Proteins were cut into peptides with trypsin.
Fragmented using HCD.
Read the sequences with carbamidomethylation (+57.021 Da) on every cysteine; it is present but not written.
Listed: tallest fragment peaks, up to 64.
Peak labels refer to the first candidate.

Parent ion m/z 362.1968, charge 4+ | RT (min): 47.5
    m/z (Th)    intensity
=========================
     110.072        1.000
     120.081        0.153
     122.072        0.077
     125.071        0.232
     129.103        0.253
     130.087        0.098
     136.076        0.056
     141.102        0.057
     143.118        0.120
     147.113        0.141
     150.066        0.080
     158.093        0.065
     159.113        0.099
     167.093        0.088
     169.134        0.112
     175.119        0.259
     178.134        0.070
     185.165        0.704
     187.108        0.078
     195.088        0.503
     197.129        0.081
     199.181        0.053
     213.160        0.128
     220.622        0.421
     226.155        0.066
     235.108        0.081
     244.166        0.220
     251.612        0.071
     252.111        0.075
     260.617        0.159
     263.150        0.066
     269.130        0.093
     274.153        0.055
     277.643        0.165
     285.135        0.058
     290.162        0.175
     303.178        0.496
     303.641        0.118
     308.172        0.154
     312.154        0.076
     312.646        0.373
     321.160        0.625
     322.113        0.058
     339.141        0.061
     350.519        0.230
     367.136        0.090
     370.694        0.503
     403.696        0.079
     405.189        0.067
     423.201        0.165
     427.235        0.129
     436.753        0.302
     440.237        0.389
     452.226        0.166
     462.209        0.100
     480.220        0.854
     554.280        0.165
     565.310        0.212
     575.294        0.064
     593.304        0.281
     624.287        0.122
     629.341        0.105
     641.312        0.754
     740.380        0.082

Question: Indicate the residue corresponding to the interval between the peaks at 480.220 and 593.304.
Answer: The gap comes to 113.084. The residue that fits is leucine or isoleucine (L/I), residue mass 113.084.

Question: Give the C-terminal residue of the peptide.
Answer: Arginine, written R.

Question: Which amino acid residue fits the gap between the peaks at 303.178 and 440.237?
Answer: The two peaks differ by 137.059; this matches histidine (H), residue mass 137.059.

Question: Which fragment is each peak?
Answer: 175.119 y1 +R | 303.178 y3 +GA | 440.237 y4 +H | 220.622 y4++ | 554.280 y5 +N | 277.643 y5++ | 641.312 y6 +S | 321.160 y6++ | 740.380 y7 +V | 370.694 y7++ | 427.235 y8++ +L | 195.088 b2 +HG | 308.172 b3 +L | 423.201 b4 +N(+0.98) | 480.220 b5 +G | 593.304 b6 +I | 158.093 y1-NH3 | 269.130 y5-NH3++ | 624.287 y6-NH3 | 312.154 y6-H2O++ | 312.646 y6-NH3++ | 290.162 b3-H2O | 405.189 b4-H2O | 462.209 b5-H2O | 575.294 b6-H2O | 167.093 a2 | 452.226 a5 | 565.310 a6 | 159.113 int VS-CO | 185.165 int LV-CO | 187.108 int VS | 213.160 int LV | 252.111 int NH | 339.141 int SNH | 110.072 immonium H

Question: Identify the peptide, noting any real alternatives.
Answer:
#1 HGLN(+0.98)GILVSNHGAR - 99%

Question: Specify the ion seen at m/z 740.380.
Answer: The m/z 740.380 peak is y7, meaning the last 7 residues (VSNHGAR), charge 1+.

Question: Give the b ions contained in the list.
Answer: b2, b3, b4, b5 and b6.

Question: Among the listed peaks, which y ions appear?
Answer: y1, y3, y4, y5, y6, y7 and y8.